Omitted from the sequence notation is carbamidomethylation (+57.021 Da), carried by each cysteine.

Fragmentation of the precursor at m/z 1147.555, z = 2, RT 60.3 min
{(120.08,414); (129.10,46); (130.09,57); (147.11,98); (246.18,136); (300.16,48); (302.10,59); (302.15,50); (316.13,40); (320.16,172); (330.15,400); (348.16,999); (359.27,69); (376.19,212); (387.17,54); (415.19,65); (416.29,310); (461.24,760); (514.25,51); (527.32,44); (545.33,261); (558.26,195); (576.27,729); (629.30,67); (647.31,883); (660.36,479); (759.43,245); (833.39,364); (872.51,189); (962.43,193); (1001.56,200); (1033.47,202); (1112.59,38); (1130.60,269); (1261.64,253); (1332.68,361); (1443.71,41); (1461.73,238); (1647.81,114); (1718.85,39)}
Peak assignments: 147.11 y1, 246.18 y2, 359.27 y3, 416.29 y4, 545.33 y5, 660.36 y6, 759.43 y7, 872.51 y8, 1001.56 y9, 1130.60 y10, 1261.64 y11, 1332.68 y12, 1461.73 y13, 1647.81 y14, 1718.85 y15, 348.16 b3, 461.24 b4, 576.27 b5, 647.31 b6, 833.39 b7, 962.43 b8, 1033.47 b9, 129.10 y1-18, 130.09 y1-17, 527.32 y5-18, 1112.59 y10-18, 1443.71 y13-18, 330.15 b3-18, 558.26 b5-18, 629.30 b6-18, 320.16 a3, 300.16 int. LDA, 302.10 int. DEG, 316.13 int. WE, 376.19 int. FLD, 387.17 int. AWE, 415.19 int. DEGL, 120.08 Imm-F
Peptide call: (ac)-GTFLDAWEAMEELVDEGLVK, probability 0.99
Theoretical neutral mass: 2293.0824 Da; Explained intensity: 99%; Bond coverage: 17 of 19; Source protein: Aldo-keto reductase family 1 member B15 (AKR1B15, C9JRZ8); Measured neutral mass: 2293.095 Da; Residues whose order the peaks leave open: G1-F3

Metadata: Material from Homo sapiens was analysed. The protein sample was treated with trypsin for digestion. The technique used to fragment the peptides was HCD.